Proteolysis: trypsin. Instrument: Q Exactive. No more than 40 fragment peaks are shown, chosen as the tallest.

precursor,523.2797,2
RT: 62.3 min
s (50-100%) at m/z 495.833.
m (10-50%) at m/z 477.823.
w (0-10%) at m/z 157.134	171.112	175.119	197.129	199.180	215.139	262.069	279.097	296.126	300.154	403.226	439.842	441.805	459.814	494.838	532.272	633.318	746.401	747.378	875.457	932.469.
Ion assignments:
175.119  y1 +R
403.226  y3 +VE
532.272  y4 +E
633.318  y5 +T
746.401  y6 +I
932.469  y8 +GE
171.112  b2 +LG
300.154  b3 +E
What it could be:
- LGEITEVER | confident, 99%
Mods: none | Monoisotopic mass: 1044.5451 Da | Precursor mass error: -0.3 ppm | Share of listed intensity explained: 17% | Bond coverage: 7 of 8 | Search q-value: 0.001 | Observed mass: 1044.545 Da | Order taken from the database: V7-E8